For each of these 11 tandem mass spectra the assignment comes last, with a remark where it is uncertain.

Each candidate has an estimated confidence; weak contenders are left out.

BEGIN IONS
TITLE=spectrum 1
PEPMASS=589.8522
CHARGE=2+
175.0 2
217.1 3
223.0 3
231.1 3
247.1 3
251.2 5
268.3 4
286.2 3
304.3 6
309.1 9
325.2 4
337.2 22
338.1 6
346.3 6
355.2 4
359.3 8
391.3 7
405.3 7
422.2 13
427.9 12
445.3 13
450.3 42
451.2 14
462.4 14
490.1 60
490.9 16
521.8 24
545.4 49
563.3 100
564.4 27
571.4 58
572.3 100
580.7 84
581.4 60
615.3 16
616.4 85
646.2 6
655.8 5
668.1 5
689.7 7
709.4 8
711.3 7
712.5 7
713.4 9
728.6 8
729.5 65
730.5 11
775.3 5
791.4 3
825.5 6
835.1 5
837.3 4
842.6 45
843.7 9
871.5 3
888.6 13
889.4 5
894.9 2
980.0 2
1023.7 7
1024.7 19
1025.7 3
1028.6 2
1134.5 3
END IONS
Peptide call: AGAHIIPNNK[Label:13C(6)15N(2)]K[Label:13C(6)15N(2)]
Confidence in the match: very high
Modified residues: a heavy SILAC label on K10 and a heavy SILAC label on K11
Error: -0.3 ppm
Cleavages seen: 7 of 10
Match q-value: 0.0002
Peak annotations:
  405.3 y3
  616.4 y5
  729.5 y6
  842.6 y7
  490.1 y8++
  337.2 b4
  450.3 b5
  563.3 b6
  888.6 b9
  1024.7 b10
  825.5 y7-NH3
  545.4 b6-H2O
  871.5 b9-NH3
  309.1 a4
  422.2 a5 or y7++
  580.7 precursor-H2O++
  451.2 b5 isotope
  564.4 b6 isotope
  730.5 y6 isotope
  843.7 y7 isotope
  889.4 b9 isotope
  1025.7 b10 isotope

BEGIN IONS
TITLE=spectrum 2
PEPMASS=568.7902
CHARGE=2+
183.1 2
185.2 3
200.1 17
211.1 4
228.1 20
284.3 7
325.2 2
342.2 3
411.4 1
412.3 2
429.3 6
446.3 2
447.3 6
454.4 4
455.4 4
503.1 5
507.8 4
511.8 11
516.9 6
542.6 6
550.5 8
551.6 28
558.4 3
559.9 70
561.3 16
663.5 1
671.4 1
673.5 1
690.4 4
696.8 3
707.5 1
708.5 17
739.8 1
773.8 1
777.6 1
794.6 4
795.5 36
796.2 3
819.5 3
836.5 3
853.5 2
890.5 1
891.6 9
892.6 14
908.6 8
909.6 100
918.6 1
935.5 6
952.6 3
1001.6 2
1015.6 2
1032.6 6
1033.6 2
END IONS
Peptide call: NLNSFNYVR[Label:13C(6)15N(4)]
Confidence in the match: very high
Modified residues: a heavy SILAC label on R9
Error: +0.8 ppm
Cleavages seen: 8 of 8
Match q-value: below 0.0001
Peak annotations:
  185.2 y1
  284.3 y2
  447.3 y3
  561.3 y4
  708.5 y5
  795.5 y6
  909.6 y7
  455.4 y7++
  511.8 y8++
  228.1 b2
  342.2 b3
  690.4 b6
  853.5 b7
  952.6 b8
  891.6 y7-H2O
  892.6 y7-NH3
  211.1 b2-NH3
  325.2 b3-NH3
  412.3 b4-NH3
  558.4 b5-H2O
  836.5 b7-NH3
  935.5 b8-NH3
  200.1 a2
  559.9 precursor-H2O++

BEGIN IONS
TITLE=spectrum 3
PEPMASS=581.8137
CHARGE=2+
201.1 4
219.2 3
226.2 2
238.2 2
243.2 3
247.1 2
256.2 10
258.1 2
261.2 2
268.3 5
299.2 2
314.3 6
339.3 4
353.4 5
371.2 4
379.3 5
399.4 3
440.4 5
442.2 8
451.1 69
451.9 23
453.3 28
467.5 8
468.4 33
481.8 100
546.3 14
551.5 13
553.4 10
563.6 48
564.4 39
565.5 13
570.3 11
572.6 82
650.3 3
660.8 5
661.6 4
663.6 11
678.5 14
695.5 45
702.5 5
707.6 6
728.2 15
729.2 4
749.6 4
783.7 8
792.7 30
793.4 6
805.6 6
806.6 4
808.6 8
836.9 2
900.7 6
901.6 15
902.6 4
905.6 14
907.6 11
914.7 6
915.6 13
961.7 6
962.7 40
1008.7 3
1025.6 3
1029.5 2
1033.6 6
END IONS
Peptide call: AEGPILNPDTK[Label:13C(6)15N(2)]
Confidence in the match: very high
Modified residues: a heavy SILAC label on K11
Error: +0.6 ppm
Cleavages seen: 8 of 10
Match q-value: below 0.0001
Peak annotations:
  256.2 y2
  371.2 y3
  695.5 y6
  808.6 y7
  905.6 y8
  453.3 y8++
  962.7 y9
  481.8 y9++
  546.3 y10++
  201.1 b2
  258.1 b3
  792.7 b8
  907.6 b9
  1008.7 b10
  238.2 y2-H2O
  440.4 a5
  553.4 a6
  468.4 y4 or b5
  678.5 b7-NH3 or y6-NH3
  572.6 precursor-H2O++

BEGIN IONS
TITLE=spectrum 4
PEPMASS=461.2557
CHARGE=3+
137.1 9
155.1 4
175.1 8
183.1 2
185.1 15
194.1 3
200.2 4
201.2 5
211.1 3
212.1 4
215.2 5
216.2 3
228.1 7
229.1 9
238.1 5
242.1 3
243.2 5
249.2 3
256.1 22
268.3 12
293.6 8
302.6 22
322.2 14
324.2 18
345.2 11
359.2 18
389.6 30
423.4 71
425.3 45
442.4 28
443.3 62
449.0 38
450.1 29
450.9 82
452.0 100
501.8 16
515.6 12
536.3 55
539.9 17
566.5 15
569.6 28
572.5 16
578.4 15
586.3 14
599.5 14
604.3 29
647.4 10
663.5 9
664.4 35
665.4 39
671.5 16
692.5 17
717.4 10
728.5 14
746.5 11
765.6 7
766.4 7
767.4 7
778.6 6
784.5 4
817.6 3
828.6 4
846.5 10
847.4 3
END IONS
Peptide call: K[Label:13C(6)15N(2)]R[Label:13C(6)15N(4)]GEDIELTHR[Label:13C(6)15N(4)]
Confidence in the match: very high
Modified residues: a heavy SILAC label on K1, a heavy SILAC label on R2 and a heavy SILAC label on R11
Error: -1.1 ppm
Cleavages seen: 6 of 10
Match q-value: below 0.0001
Peak annotations:
  185.1 y1
  322.2 y2
  212.1 y3++
  536.3 y4
  665.4 y5
  778.6 y6
  389.6 y6++
  604.3 b5
  302.6 b5++
  717.4 b6
  359.2 b6++
  846.5 b7
  599.5 b10++
  647.4 y5-H2O
  324.2 y5-H2O++
  586.3 b5-H2O
  293.6 b5-H2O++
  423.4 y3 or b7++
  847.4 b7 isotope

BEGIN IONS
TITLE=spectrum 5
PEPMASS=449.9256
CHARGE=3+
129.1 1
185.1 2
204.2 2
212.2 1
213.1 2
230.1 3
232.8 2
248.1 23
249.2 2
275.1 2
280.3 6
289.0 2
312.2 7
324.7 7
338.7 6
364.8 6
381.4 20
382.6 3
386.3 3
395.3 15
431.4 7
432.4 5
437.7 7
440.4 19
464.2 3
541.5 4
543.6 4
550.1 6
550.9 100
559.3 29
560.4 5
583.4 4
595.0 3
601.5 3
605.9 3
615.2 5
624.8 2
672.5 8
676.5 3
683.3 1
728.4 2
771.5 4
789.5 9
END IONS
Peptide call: [Delta:H(2)C(2)]-HGDKIVLPVDTK
Confidence in the match: moderate
Peak annotations:
  248.1 y2
  559.3 y5
  672.5 y6
  464.2 b4
  676.5 b6
  789.5 b7
  395.3 b7++
  550.9 b10++
  601.5 b11++

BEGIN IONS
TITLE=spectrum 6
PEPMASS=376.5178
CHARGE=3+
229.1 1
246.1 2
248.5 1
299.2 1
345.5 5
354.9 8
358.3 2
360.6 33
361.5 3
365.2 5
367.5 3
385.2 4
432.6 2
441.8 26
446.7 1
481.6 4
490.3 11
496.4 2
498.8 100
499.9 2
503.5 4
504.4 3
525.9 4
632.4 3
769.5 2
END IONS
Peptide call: MNIHEYQGK[Label:13C(6)15N(2)]
Confidence in the match: very high
Modified residues: a heavy SILAC label on K9
Error: -0.4 ppm
Cleavages seen: 5 of 8
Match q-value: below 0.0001
Peak annotations:
  503.5 y4
  632.4 y5
  769.5 y6
  441.8 y7++
  498.8 y8++
  246.1 b2
  496.4 b4

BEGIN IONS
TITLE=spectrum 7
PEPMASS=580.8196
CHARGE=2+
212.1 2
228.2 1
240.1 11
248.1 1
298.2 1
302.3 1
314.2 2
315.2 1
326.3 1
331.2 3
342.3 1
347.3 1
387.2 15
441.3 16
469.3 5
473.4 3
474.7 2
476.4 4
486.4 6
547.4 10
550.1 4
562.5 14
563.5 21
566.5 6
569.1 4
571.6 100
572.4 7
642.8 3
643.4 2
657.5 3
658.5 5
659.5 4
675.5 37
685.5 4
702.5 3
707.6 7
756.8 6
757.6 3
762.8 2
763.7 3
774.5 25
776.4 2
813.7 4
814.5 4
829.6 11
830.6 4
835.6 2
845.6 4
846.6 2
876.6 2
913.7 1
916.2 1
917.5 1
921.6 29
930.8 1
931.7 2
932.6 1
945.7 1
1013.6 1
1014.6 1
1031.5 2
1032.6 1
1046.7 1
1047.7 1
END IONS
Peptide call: [Delta:H(2)C(2)]-VNFVQAEVTK
Confidence in the match: high
Modified residues: an acetaldehyde adduct on the N-terminus
Error: +0.8 ppm
Cleavages seen: 6 of 9
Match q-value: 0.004
Peak annotations:
  347.3 y3
  476.4 y4
  547.4 y5
  675.5 y6
  774.5 y7
  921.6 y8
  240.1 b2
  387.2 b3
  486.4 b4
  685.5 b6
  814.5 b7
  658.5 y6-NH3
  757.6 y7-NH3
  469.3 b4-NH3
  571.6 precursor-H2O++

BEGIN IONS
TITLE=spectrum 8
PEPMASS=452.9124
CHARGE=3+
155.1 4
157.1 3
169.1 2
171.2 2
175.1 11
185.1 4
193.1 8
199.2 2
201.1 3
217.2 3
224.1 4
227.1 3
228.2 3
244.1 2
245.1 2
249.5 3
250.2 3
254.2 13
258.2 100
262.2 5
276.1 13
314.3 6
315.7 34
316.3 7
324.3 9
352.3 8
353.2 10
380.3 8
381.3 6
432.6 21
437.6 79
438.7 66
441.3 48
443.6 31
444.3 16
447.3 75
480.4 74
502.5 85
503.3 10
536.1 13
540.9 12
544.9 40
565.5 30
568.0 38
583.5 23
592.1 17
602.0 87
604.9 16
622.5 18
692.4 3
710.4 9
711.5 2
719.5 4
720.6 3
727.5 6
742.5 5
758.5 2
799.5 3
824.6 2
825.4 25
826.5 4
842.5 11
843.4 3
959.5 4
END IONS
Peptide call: [Delta:H(2)C(2)]-KNESLEDALRR
Confidence in the match: high
Modified residues: an acetaldehyde adduct on the N-terminus
Error: -0.3 ppm
Cleavages seen: 7 of 10
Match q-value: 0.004
Peak annotations:
  175.1 y1
  258.2 y4++
  315.7 y5++
  254.2 y6+++
  959.5 y8
  480.4 y8++
  544.9 y9++
  602.0 y10++
  155.1 b1
  727.5 b6
  842.5 b7
  592.1 b10++
  380.3 y6++ or b3-H2O
  447.3 precursor-H2O+++
  843.4 b7 isotope

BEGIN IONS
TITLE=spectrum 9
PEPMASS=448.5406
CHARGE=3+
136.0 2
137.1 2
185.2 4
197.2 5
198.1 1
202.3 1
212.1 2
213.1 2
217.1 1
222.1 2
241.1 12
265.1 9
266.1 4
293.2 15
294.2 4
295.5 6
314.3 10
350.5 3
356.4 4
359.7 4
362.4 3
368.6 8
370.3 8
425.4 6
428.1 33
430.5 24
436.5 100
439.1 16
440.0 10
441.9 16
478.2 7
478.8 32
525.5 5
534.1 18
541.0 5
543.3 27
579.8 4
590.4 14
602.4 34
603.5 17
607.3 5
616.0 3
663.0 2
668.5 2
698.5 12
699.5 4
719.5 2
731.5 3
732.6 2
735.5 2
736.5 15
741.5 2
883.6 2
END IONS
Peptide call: EEETK[Label:13C(6)15N(2)]EFEER[Label:13C(6)15N(4)]
Confidence in the match: very high
Modified residues: a heavy SILAC label on K5 and a heavy SILAC label on R10
Error: -0.6 ppm
Cleavages seen: 7 of 9
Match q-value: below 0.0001
Peak annotations:
  185.2 y1
  314.3 y2
  222.1 y3++
  590.4 y4
  428.1 y6++
  478.8 y7++
  543.3 y8++
  241.1 b2-H2O
  607.3 b5-H2O

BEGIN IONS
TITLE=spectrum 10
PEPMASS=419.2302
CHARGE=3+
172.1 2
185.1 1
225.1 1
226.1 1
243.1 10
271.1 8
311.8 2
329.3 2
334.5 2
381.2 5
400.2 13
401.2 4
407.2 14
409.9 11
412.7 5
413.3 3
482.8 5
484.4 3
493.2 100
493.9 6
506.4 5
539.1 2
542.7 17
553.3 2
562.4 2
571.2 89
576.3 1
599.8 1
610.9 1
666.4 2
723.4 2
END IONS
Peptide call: GGGVSETFTVR[Label:13C(6)15N(4)]K[Label:13C(6)15N(2)]
Confidence in the match: high
Modified residues: a heavy SILAC label on R11 and a heavy SILAC label on K12
Error: +0.0 ppm
Cleavages seen: 3 of 11
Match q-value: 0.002
Peak annotations:
  493.2 y8++
  329.3 y8+++
  571.2 y10++
  400.2 y11+++
  271.1 b4
  484.4 y8-H2O++
  562.4 y10-H2O++
  409.9 b9-H2O++
  243.1 a4
  413.3 precursor-H2O+++

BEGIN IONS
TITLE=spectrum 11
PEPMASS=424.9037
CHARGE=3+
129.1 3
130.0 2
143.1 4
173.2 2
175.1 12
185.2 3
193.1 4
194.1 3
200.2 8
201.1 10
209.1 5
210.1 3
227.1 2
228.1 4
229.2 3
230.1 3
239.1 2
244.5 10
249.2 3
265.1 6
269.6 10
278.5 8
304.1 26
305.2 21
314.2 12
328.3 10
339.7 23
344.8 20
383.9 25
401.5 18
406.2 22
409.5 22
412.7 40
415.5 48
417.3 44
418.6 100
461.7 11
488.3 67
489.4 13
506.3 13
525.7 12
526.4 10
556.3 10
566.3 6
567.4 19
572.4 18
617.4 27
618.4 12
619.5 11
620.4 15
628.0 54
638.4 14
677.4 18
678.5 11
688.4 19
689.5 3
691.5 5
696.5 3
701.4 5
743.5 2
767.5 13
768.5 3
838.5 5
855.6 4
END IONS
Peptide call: QDKVIAEAIER with an M+1 precursor
Confidence in the match: very high
Modified residues: none
Cleavages seen: 8 of 10
Peak annotations:
  175.1 y1
  304.1 y2
  417.3 y3
  488.3 y4
  617.4 y5
  688.4 y6
  344.8 y6++
  401.5 y7++
  572.4 y10++
  328.3 b6++
  855.6 b8
  227.1 b2-NH3
  566.3 b5-H2O
  567.4 b5-NH3
  383.9 b7-H2O++
  838.5 b8-NH3
  418.6 precursor-H2O+++
  489.4 y4 isotope
  618.4 y5 isotope
  689.5 y6 isotope

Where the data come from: Taxon: Staphylococcus aureus subsp. aureus str. Newman. Protein digestion was performed with trypsin. Low-resolution MS/MS; allow 0.5 m/z on fragment masses.